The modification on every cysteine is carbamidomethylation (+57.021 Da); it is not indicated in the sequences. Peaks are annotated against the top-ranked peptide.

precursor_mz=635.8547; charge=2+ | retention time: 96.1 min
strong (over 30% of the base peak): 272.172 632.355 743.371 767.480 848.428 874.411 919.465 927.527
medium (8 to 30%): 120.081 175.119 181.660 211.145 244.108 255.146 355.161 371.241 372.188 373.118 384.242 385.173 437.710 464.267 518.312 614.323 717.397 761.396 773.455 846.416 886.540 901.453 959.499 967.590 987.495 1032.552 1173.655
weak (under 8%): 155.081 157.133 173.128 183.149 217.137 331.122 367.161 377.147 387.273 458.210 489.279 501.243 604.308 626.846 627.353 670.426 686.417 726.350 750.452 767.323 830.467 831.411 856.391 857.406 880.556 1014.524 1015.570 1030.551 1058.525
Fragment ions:
* 175.119 = y1
* 387.273 = y3
* 686.417 = y6
* 773.455 = y7
* 886.540 = y8
* 1015.570 = y9
* 1173.655 = y11
* 155.081 = b2
* 385.173 = b4
* 367.161 = b4-H2O
* 626.846 = parent-H2O^2
* 627.353 = parent-H2O^2 13C
Top candidate: PGTEISIADVLR
ID confidence: high
Modified residues: none
Chemical formula: C55H95N15O19
Bond coverage: 8 of 11
Measured neutral mass: 1269.695 Da

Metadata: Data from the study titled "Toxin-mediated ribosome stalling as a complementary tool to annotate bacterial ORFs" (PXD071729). The specimen is from Mycobacterium tuberculosis H37Rv. The digestion used trypsin. Instrument used: Orbitrap Eclipse.